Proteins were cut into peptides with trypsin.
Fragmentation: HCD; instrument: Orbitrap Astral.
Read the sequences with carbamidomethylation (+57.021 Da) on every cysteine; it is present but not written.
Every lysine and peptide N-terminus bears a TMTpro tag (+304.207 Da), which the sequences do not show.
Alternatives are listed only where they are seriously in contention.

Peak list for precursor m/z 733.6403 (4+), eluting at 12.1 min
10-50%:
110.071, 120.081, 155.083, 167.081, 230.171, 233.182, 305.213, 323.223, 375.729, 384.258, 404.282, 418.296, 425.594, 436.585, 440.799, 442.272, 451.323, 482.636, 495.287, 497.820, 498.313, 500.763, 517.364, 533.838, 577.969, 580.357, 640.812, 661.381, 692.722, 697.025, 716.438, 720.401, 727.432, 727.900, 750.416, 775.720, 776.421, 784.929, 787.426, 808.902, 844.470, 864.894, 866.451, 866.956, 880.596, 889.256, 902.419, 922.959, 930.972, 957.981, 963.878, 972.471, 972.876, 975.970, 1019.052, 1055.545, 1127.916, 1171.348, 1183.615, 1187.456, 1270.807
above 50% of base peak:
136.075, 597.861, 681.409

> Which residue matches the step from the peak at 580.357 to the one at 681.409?
Observed difference: 101.052. Matching residue: threonine (T). Residue mass: 101.048.

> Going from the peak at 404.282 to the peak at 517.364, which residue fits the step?
Here the gap is 113.082, a match for leucine or isoleucine (L/I) with its residue mass of 113.084.

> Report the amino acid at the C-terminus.
Lysine (K).

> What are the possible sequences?
  VIHIINAEMENYEAGVYTEK, probability 99%

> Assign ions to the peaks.
451.323 y1 | 580.357 y2 | 681.409 y3 | 844.470 y4 | 404.282 b1 | 517.364 b2 | 384.258 b4 2+ | 880.596 b5 | 440.799 b5 2+ | 497.820 b6 2+ | 597.861 b8 2+ | 727.900 b10 2+ | 784.929 b11 2+ | 866.451 b12 2+ | 930.972 b13 2+ | 1183.615 y8-NH3 | 957.981 b14-NH3 2+ | 110.071 imm. H | 136.075 imm. Y | 305.213 intact tag | 866.956 b12 2+ iso1

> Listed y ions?
y1, y2, y3 and y4.

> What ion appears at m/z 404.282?
m/z 404.282 is due to b1, that is, the first residue (V), charge 1+.

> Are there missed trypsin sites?
No missed cleavages.

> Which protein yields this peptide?
Catenin alpha-2 (CTNNA2, P26232), residues 550 to 569.